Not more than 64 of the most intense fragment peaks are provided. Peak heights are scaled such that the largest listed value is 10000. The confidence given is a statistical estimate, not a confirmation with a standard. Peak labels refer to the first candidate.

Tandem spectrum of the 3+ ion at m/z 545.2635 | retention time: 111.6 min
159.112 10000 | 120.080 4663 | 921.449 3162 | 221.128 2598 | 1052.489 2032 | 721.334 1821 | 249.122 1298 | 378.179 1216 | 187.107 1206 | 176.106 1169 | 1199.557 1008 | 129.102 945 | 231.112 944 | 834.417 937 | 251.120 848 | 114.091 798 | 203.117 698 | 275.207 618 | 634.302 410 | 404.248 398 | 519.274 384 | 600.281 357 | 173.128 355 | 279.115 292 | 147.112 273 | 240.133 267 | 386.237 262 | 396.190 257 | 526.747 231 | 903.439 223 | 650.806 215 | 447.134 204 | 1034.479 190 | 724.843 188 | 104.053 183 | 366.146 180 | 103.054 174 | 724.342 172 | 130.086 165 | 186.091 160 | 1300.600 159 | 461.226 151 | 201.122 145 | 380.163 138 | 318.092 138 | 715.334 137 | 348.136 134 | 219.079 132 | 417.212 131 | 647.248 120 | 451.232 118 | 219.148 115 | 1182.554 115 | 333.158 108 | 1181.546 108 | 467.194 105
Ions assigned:
104.053	immonium M
120.080	immonium F
129.102	y1-H2O
130.086	y1-NH3
147.112	y1
159.112	a2
173.128	int(SL-CO)
187.107	b2
201.122	int(SL)
219.079	int(MS)
221.128	int(FT-CO)
231.112	int(FT-H2O)
249.122	int(FT)
251.120	int(FM-CO)
275.207	y2
279.115	int(FM)
318.092	int(SDD)
348.136	int(FMS-H2O)
366.146	int(FMS)
378.179	int(FTF-H2O)
380.163	int(TFM)
386.237	y3-H2O
396.190	int(FTF)
404.248	y3
417.212	b4-H2O
447.134	int(SDDE)
461.226	y8++
467.194	int(TFMS)
519.274	y4
526.747	y9++
600.281	y10++
634.302	y5
650.806	y11++
715.334	y12-H2O++
721.334	y6
724.342	y12++
724.843	y12++ isotope
834.417	y7
903.439	y8-H2O
921.449	y8
1034.479	y9-H2O
1052.489	y9
1181.546	y10-H2O
1182.554	y10-H2O isotope
1199.557	y10
1300.600	y11
Proposed sequence: SVFTFMSLSDDEKK
Probability: 99%
Mods: none | Molecular formula: C72H112N16O25S | Precursor mass error: -1.1 ppm | Share of listed intensity explained: 91% | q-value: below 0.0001 | Neutral mass: 1632.769 Da | Residues whose order the peaks leave open: S1-V2

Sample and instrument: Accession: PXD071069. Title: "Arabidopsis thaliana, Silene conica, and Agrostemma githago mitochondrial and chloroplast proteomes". Percoll-gradient chloroplasts from rosette leaves; lysis with PreOmics iST buffer, S-trap trypsin digestion; nanoLC (EASY-nLC 1200, Aurora 25 cm C18, 160 min gradient) on Q Exactive HF, positive ESI, data-dependent top-12 MS/MS; label-free quantification. Experimental condition: organism: Arabidopsis thaliana; strain: Col-0; material: purified chloroplasts from rosette leaves; time: about 9 weeks after sowing; medium: potting mix, short day (10 h light); extract: PreOmics iST lysis, S-trap tryptic digest. Digestion enzyme: trypsin. Instrument = Q Exactive HF; fragmentation = HCD.